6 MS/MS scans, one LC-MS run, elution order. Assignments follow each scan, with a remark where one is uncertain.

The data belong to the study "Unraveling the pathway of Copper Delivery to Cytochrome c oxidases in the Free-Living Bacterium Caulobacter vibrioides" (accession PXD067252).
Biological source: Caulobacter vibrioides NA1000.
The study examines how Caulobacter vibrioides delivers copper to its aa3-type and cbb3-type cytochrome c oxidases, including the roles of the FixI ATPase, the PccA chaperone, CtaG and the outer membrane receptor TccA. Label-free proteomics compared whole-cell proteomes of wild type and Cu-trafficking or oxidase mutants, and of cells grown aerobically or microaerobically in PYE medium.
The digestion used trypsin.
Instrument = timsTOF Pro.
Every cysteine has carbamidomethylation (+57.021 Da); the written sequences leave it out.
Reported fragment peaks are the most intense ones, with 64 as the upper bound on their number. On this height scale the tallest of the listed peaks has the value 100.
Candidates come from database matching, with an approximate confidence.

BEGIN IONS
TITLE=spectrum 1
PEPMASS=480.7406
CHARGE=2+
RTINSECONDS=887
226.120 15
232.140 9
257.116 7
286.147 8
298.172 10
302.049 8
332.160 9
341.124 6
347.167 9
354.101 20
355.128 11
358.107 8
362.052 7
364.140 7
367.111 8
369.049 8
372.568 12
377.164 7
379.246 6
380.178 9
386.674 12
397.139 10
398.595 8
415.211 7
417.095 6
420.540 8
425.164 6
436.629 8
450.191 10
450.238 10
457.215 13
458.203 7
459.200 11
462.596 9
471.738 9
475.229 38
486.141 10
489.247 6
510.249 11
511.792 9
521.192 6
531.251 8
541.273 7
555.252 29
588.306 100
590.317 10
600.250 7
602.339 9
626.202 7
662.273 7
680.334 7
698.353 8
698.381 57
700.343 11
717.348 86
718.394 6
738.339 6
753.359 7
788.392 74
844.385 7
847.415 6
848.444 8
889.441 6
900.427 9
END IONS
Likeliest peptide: ATAELQN(deam)GR - 0.98
Modifications: deamidation on N7; Mass error: -0.6 ppm; Share of listed intensity explained: 43%; Order not fixed by the main ion series: G8-R9
Ion assignments:
226.12: b3-H2O
232.14: y2
286.15: y5-NH3++
347.17: y3
457.22: y4-H2O
458.20: y4-NH3
471.74: prec-H2O++
475.23: y4
588.31: y5
717.35: y6
788.39: y7
889.44: y8

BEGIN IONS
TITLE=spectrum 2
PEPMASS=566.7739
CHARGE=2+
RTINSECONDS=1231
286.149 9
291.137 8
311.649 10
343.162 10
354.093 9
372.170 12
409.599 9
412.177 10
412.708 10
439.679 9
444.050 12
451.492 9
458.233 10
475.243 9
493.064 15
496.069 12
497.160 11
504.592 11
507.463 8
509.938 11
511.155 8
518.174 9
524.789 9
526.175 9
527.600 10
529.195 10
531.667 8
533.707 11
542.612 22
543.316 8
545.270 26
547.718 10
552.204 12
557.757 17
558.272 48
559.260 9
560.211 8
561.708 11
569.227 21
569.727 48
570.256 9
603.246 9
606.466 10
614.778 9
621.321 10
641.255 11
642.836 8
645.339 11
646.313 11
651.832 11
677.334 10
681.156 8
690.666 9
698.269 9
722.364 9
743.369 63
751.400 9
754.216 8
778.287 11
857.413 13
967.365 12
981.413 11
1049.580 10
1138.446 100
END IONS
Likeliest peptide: QFNPTSPGQ(deam)R - 0.90
Modifications: deamidation on Q9; Mass error: +2.1 ppm; Share of listed intensity explained: 19%; Order not fixed by the main ion series: Q1-F2, P7-R10
Ion assignments:
286.15: y2-H2O
372.17: b3-H2O
458.23: y4
545.27: y5
557.76: prec-H2O++
570.26: b5-H2O
646.31: y6
743.37: y7
857.41: y8

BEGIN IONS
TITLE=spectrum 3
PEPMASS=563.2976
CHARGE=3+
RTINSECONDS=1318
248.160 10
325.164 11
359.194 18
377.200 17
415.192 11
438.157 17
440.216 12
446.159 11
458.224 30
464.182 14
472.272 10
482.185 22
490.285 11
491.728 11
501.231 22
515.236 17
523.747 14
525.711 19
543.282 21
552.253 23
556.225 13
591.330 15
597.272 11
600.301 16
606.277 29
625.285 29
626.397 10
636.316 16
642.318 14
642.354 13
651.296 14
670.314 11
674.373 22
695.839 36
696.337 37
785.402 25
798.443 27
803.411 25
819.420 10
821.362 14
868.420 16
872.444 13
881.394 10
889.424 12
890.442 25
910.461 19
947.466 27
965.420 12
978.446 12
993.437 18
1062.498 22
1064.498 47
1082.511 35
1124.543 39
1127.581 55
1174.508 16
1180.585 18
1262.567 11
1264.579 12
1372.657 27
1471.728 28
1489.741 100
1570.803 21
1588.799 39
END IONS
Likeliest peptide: VVVKAEDGSET(-h2o)TLETK - 0.80
Ion assignments:
248.16: y2
359.19: y3-H2O
377.20: y3
472.27: y4-H2O
490.29: y4
591.33: y5
626.40: b6
674.37: y6
695.84: y13++
696.34: y13++ 13C
785.40: y7-H2O
798.44: b8
803.41: y7
872.44: y8-H2O
890.44: y8
947.47: y9
1062.50: y10
1174.51: y11-NH3
1180.59: b12-H2O
1262.57: y12
1372.66: y13-H2O
1471.73: y14-H2O
1489.74: y14
1570.80: y15-H2O
1588.80: y15

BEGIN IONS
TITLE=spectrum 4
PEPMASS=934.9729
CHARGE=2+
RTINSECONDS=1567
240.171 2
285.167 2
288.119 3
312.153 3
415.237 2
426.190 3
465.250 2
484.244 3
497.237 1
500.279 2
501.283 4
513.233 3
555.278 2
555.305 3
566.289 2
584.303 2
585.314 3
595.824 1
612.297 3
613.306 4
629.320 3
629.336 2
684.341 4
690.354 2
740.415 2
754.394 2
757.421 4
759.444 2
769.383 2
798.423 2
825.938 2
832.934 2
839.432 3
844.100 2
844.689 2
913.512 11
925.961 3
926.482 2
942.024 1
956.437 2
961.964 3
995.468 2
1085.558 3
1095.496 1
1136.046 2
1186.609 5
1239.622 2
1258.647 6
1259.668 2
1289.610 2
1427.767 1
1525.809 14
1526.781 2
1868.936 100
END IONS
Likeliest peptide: GESAPAVATGDGVKEPLN(deam)R - 0.90
Modifications: deamidation on N18; Mass error: +2.0 ppm; Share of listed intensity explained: 60%; Order not fixed by the main ion series: G1-S3, A4-P5, G10-D11, G12-V13, P16-R19
Ion assignments:
500.28: y4
513.23: b6
584.30: a7
612.30: b7
629.32: y5
754.39: y15-NH3++
757.42: y6
798.42: y16++
832.93: y17-H2O++
913.51: y8
925.96: prec-H2O++
956.44: b11
1085.56: y10
1186.61: y11
1239.62: y12-H2O
1427.77: y14
1868.94: prec

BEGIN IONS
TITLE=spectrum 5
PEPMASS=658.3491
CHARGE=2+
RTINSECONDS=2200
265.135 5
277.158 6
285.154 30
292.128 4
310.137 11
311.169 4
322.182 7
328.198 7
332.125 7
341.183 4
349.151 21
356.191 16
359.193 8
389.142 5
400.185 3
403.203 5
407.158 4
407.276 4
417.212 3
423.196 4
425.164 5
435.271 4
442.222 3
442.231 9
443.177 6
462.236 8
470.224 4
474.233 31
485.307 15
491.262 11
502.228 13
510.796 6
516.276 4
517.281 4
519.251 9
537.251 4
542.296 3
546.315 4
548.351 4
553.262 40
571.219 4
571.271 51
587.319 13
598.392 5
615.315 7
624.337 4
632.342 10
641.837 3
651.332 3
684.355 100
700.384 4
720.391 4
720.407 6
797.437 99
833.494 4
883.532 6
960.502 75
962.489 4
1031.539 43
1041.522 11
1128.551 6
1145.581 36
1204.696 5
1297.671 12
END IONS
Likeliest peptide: GLNAYILET(-h2o)PDK - 0.80
Ion assignments:
285.15: b3
292.13: ET(-h2o)P-H2O internal
310.14: ET(-h2o)P internal
328.20: a4
341.18: y3-H2O
349.15: NAY internal
356.19: b4
359.19: y3
425.16: ET(-h2o)PD internal
442.23: y4
462.24: LNAY internal
491.26: a5
502.23: b5-NH3
516.28: y9++
519.25: b5
553.26: y5-H2O
571.27: y5
615.32: b6-NH3
632.34: b6
684.36: y6
797.44: y7
960.50: y8
1031.54: y9
1128.55: y10-NH3
1145.58: y10

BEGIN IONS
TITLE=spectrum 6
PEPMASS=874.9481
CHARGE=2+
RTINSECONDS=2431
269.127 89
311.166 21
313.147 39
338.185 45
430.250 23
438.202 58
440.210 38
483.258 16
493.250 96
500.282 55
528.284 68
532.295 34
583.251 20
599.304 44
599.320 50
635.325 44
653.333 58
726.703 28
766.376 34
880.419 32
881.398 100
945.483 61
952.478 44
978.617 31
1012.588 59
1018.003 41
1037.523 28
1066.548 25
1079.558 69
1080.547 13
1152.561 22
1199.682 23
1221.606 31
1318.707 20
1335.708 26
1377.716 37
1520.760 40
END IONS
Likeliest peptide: ATNAAVAAVVDESQ(deam)VFR - 0.65
Ion assignments:
269.13: b3-H2O
500.28: a6
528.28: b6
599.32: b7
653.33: b8-NH3
766.38: y6
881.40: y7
1079.56: y9
1221.61: y11